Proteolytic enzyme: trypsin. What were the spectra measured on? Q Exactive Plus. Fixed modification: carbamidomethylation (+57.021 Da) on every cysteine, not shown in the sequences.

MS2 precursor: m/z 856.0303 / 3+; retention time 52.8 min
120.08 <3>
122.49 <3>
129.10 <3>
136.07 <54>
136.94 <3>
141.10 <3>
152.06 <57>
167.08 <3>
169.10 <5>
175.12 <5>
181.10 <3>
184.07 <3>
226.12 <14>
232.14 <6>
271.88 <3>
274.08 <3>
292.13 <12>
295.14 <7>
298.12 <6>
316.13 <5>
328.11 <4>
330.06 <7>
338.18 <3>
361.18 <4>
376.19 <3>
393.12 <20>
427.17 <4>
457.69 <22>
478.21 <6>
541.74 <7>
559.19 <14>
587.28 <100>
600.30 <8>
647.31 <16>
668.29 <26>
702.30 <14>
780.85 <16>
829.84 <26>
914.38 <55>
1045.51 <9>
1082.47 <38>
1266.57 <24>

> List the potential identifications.
1. EWYQSTIPQS(ph)PSPAPDDPEEGR [very likely, 95%]

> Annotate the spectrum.
int(PA-CO) 141.10, int(PA) 169.10, y(1)+ 175.12, y(3)++ 181.10, int(PQ) 226.12, y(2)+ 232.14, int(YQ) 292.13, b(2)-H2O+ 298.12, b(2)+ 316.13, int(PDD) 328.11, y(3)+ 361.18, int(PQS(ph)) 393.12, y(8)++ 457.69, int(WYQ) 478.21, y(10)++ 541.74, y(5)+ 587.28, y(13)-H3PO4++ 668.29, y(6)+ 702.30, y(15)-H3PO4++ 780.85, y(15)++ 829.84, y(8)+ 914.38, y(10)+ 1082.47, y(12)+ 1266.57

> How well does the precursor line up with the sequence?
The theoretical m/z is 856.0305, which gives an error of -0.2 ppm.

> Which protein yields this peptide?
3',5'-cyclic-AMP phosphodiesterase 4D (PDE4D, Q08499), residues 706 to 727.

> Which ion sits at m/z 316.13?
mz=316.13; ion=b(2)+; description=the first 2 residues (EW), charge 1+

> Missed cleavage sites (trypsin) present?
It has none.